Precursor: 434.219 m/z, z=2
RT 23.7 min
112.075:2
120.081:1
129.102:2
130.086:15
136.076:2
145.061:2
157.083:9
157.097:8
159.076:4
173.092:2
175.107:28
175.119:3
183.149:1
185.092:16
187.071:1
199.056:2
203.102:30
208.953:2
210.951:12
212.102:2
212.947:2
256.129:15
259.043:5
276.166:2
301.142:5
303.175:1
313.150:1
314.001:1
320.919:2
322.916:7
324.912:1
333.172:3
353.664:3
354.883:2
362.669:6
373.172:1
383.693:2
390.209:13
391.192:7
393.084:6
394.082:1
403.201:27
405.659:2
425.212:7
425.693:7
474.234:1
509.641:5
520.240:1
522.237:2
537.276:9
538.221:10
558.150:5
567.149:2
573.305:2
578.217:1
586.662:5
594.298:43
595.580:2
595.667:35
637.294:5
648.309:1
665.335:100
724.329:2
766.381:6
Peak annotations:
* 665.335 = y6
* 594.298 = y5
* 203.102 = b2
* 175.107 = a2
* 185.092 = b2-18
* 256.129 = b3-18
* 390.209 = y3
* 537.276 = y4
* 425.212 = precursor-18^2+
* 766.381 = y7
* 175.119 = y1
* 333.172 = y6^2+
* 173.092 = TA internal
* 383.693 = y7^2+
* 303.175 = y2
* 313.150 = b4-18
* 120.081 = immonium F
* 648.309 = y6-17
Rank 1: TTAGFSQR
Estimated confidence: 99%
Theoretical neutral mass: 866.4246 Da
Share of listed intensity explained: 55%
Cleavages seen: 7 of 7
From protein: C-Jun-amino-terminal kinase-interacting protein 3 (MAPK8IP3, Q9UPT6)
Organism: Homo sapiens
Precursor neutral mass: 866.423 Da
Residues whose order the peaks leave open: none

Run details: The sample is from Homo sapiens. The technique used to fragment the peptides was HCD.